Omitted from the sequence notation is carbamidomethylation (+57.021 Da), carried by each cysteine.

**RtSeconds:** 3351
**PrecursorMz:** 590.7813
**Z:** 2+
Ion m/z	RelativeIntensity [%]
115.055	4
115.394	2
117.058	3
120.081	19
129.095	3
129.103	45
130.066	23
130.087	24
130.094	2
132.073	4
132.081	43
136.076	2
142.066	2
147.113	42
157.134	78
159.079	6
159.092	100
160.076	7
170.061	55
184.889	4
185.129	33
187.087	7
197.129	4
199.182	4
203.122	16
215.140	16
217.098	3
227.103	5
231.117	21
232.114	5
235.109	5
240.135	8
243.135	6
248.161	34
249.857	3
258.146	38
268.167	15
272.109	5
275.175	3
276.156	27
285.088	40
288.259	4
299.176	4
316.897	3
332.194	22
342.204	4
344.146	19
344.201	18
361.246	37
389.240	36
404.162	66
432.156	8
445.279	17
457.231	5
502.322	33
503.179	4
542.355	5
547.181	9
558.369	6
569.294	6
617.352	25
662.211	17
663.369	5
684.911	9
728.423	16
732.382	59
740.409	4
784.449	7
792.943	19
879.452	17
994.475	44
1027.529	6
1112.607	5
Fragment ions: 147.113 is y1, 276.156 is y2, 389.240 is y3, 502.322 is y4, 617.352 is y5, 732.382 is y6, 879.452 is y7, 994.475 is y8, 129.103 is y1-H2O, 130.087 is y1-NH3, 258.146 is y2-H2O, 285.088 is b2-NH3, 432.156 is b3-NH3, 547.181 is b4-NH3, 662.211 is b5-NH3, 215.140 is LE-CO internal, 243.135 is LE internal, 342.204 is DLL internal, 344.146 is DDL internal, 457.231 is DDLL internal, 120.081 is imm F, 159.092 is imm W
Plausible peptides:
#1 WN[Deamidated]FDDLLEK (prob. 99%)
Mods: deamidation on N2; Calculated mass: 1179.5448 Da; Precursor error: +2.7 ppm; Explained intensity: 49%; Source protein: Developmentally-regulated GTP-binding protein 1 (DRG1, Q9Y295); Neutral mass: 1179.548 Da; Order not shown by the fragments: none

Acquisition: Organism(s): Homo sapiens. The peptides result from digestion with trypsin. The spectra were recorded with HCD fragmentation.